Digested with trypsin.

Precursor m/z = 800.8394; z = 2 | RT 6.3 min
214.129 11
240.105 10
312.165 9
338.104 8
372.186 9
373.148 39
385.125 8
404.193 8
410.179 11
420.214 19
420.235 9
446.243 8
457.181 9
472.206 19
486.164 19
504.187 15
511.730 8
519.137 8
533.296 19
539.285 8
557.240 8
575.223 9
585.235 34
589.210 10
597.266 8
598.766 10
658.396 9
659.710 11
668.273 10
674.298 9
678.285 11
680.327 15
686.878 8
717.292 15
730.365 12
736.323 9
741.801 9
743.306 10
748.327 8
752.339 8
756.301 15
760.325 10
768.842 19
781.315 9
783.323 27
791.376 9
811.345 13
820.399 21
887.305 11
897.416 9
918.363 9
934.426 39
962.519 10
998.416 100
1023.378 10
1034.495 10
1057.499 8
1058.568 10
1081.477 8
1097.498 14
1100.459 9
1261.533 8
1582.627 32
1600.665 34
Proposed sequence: EQDMVNGM[Oxidation]M[Oxidation]LSADK
Probability: 99%
Modifications: oxidation on M8 and oxidation on M9; Theoretical neutral mass: 1599.6579 Da; Explained intensity: 35%; Precursor neutral mass: 1599.664 Da; Residues the ladder does not order: Q2-M4, G7-M8, S11-K14
Fragment annotation:
420.21  y4
486.16  b4-H2O
504.19  b4
533.30  y5
585.24  b5-H2O
680.33  y6
717.29  b6
736.32  y13²⁺
756.30  b7-H2O
768.84  p-CH4SO²⁺
998.42  y9
1097.50  y10
1600.67  p